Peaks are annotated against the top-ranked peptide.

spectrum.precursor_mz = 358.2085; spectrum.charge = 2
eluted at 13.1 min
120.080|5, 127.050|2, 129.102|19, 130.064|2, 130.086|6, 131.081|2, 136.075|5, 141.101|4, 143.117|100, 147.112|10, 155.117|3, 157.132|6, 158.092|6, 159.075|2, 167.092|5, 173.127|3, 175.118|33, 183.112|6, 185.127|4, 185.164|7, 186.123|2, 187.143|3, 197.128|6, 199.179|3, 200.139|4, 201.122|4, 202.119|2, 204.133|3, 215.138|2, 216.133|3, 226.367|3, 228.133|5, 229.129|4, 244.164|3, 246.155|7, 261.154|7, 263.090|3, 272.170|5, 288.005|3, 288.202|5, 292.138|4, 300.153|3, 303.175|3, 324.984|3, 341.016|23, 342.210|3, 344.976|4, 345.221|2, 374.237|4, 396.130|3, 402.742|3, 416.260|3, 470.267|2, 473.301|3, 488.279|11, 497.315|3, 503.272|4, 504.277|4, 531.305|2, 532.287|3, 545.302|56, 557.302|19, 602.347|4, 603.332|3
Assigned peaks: 175.118 y1 +R; 246.155 y2 +A; 488.279 y4 +EI; 228.133 b3 +GAV; 158.092 y1-NH3; 229.129 y2-NH3; 342.210 y3-NH3; 470.267 y4-H2O; 200.139 a3
Potential peptides:
1. GAVEIAR: 55%
Neutral mass: 714.402 Da

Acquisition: Sample origin: Arabidopsis thaliana. Sample details: material: anthers; time: flower stage 12-15; extract: immunoprecipitate. Proteins were cut into peptides with trypsin. The measurements used LTQ as the mass spectrometer and HCD for fragmentation.